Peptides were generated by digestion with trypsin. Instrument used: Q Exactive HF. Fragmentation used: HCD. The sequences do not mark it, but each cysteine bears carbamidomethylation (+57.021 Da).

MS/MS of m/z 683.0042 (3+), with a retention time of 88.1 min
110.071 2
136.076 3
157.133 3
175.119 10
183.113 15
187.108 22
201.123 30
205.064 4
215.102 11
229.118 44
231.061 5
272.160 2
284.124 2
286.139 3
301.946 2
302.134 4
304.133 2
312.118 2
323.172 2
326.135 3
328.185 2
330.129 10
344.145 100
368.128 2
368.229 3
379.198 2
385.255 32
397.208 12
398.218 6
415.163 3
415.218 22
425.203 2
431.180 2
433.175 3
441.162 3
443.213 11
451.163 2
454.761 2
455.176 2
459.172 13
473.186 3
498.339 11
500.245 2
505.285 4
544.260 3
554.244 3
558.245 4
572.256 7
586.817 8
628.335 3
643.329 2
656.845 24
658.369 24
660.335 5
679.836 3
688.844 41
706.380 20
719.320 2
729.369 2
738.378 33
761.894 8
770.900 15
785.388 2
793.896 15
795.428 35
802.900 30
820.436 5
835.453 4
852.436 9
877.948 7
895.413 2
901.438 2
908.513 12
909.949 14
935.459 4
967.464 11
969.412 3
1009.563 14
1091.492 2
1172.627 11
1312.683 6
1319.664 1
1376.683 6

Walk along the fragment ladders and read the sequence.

Neutral precursor mass: 2045.991 Da, from m/z 683.0042 at charge 3+.

We read the y series from the C-terminus, starting from water plus a proton (19.018):
y1 175.119: +156.101 = R
y3 385.255: +210.136 = a mass that would fit L/I + P
y4 498.339: +113.084 = L/I
y5 658.369: +160.030 = C(+57.02)
y6 795.428: +137.059 = H
y7 908.513: +113.085 = L/I
y8 1009.563: +101.050 = T
y9 1172.627: +163.064 = Y
y10 1319.664: +147.037 = M(+15.99)
y11 1376.683: +57.019 = G
MH+ - last y ion: 670.32 = a gap, left open

b ions read from the N-terminal end; the starting point is a proton (1.007):
b2 229.118: +228.111 = a mass that would fit D + L/I, or E + V, or M + P
b3 344.145: +115.027 = D
b4 443.213: +99.068 = V
b5 572.256: +129.043 = E

b 572.256 plus y 1376.683 differs from the neutral mass plus two protons by 99.07 = V

Putting the steps together: <228.111>DVEVGM[+15.9949]YTLHCL<210.136>R. This is not a full sequence. L stands for leucine or isoleucine, which have the same mass.

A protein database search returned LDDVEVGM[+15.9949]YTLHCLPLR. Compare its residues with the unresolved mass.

The gap of 228.111 is LD, calculated 228.111.
The gap of 210.136 is PL, calculated 210.137.
Whole peptide: calculated 2045.991 Da, measured 2045.991.

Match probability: 99%
Interpreted peaks: imm. H at 110.071 | imm. Y at 136.076 | y(1)+ at 175.119 | DV-CO internal at 187.108 | a(2)+ at 201.123 | GM[+15.9949] internal at 205.064 | DV internal at 215.102 | b(2)+ at 229.118 | DD internal at 231.061 | EVG internal at 286.139 | VGM[+15.9949] internal at 304.133 | b(3)-H2O+ at 326.135 | VEV internal at 328.185 | DDV internal at 330.129 | b(3)+ at 344.145 | GM[+15.9949]Y internal at 368.128 | y(3)-NH3+ at 368.229 | y(3)+ at 385.255 | y(6)++ at 398.218 | a(4)+ at 415.218 | b(4)-H2O+ at 425.203 | EVGM[+15.9949] internal at 433.175 | b(4)+ at 443.213 | y(7)++ at 454.761 | DDVE internal at 459.172 | y(4)+ at 498.339 | y(8)++ at 505.285 | a(5)+ at 544.260 | b(5)-H2O+ at 554.244 | b(5)+ at 572.256 | y(9)++ at 586.817 | y(10)-CH4SO++ at 628.335 | y(11)-CH4SO++ at 656.845 | y(5)+ at 658.369 | y(10)++ at 660.335 | y(11)-H2O++ at 679.836 | y(11)++ at 688.844 | y(12)-CH4SO++ at 706.380 | y(12)-H2O++ at 729.369 | y(12)++ at 738.378 | y(13)-CH4SO++ at 770.900 | y(13)-H2O++ at 793.896 | y(6)+ at 795.428 | y(13)++ at 802.900 | y(14)-CH4SO++ at 820.436 | y(14)++ at 852.436 | y(15)-CH4SO++ at 877.948 | y(15)-NH3++ at 901.438 | y(7)+ at 908.513 | y(15)++ at 909.949 | y(16)-CH4SO++ at 935.459 | y(16)++ at 967.464 | y(8)+ at 1009.563 | y(9)+ at 1172.627 | y(11)-CH4SO+ at 1312.683 | y(10)+ at 1319.664 | y(11)+ at 1376.683